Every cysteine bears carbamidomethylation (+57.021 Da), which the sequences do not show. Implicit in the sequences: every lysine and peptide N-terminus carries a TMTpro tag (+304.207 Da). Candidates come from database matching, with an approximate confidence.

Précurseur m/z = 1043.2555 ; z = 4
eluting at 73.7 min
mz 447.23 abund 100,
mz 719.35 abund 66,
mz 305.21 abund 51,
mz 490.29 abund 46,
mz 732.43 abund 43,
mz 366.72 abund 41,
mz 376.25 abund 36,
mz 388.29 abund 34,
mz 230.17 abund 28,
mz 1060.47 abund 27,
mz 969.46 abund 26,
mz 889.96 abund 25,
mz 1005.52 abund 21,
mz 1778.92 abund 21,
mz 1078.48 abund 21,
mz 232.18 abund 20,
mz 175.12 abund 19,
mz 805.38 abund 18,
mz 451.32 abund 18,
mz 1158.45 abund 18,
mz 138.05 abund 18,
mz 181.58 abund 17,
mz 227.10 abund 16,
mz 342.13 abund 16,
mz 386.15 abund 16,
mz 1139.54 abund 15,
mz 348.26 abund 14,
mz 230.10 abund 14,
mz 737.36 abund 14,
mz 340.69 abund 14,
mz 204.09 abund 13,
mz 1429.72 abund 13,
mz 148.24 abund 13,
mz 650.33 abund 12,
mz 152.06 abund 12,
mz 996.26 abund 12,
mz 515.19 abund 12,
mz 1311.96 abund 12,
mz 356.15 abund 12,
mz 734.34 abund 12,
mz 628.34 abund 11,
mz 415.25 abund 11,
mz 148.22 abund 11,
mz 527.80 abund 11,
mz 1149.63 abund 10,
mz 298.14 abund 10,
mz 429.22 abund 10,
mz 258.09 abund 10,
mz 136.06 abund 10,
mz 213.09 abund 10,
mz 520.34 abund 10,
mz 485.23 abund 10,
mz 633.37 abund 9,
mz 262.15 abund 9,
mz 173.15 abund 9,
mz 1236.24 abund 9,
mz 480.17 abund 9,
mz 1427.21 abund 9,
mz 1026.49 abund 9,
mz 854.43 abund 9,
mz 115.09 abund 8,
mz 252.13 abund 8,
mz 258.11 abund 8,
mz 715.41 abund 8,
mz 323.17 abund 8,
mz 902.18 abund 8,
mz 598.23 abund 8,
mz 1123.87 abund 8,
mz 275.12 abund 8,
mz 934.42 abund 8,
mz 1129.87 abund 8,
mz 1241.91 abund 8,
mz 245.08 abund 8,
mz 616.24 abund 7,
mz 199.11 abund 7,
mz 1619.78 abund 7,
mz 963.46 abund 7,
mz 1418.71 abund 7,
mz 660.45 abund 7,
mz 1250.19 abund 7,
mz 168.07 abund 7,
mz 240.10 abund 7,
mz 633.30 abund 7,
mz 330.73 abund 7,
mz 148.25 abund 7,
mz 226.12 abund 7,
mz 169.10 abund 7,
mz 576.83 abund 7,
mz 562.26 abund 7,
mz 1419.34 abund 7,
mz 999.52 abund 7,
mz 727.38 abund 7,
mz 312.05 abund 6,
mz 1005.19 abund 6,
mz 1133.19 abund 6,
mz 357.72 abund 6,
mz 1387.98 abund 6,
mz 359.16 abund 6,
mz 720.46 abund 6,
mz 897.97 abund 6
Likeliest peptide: ANCSPEDPCQET(ph)VSKPEVSKEATADQGSR
Assignment confidence: weak
Could also be: ANCS(ph)PEDPCQETVSKPEVSKEATADQGSR, very weak; ANCSPEDPCQETVS(ph)KPEVSKEATADQGSR, very weak
Protein match: Proline-rich transmembrane protein 2 (PRRT2, Q7Z6L0)
Protein's organism: Homo sapiens
Precursor neutral mass: 4168.993 Da
Fragment annotation, taking the likeliest candidate: 175.12 -> y1; 262.15 -> y2; 447.23 -> y4; 562.26 -> y5; 633.30 -> y6; 734.34 -> y7; 805.38 -> y8; 934.42 -> y9; 727.38 -> y11^2+; 1778.92 -> y14; 889.96 -> y14^2+; 1149.63 -> y16^2+; 376.25 -> b1; 490.29 -> b2; 650.33 -> b3; 737.36 -> b4; 963.46 -> b6; 1078.48 -> b7; 429.22 -> y4-H2O; 719.35 -> b4-H2O; 1060.47 -> b7-H2O; 348.26 -> a1; 342.13 -> internal PED; 359.16 -> internal ATAD; 386.15 -> internal PCQ; 515.19 -> internal PCQE; 305.21 -> whole tag

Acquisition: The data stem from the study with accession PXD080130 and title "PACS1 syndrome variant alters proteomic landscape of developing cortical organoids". Origin (species): Homo sapiens. The sample: material: cortical organoids. The enzyme used for digestion was trypsin. Acquired on Orbitrap Fusion Lumos with HCD.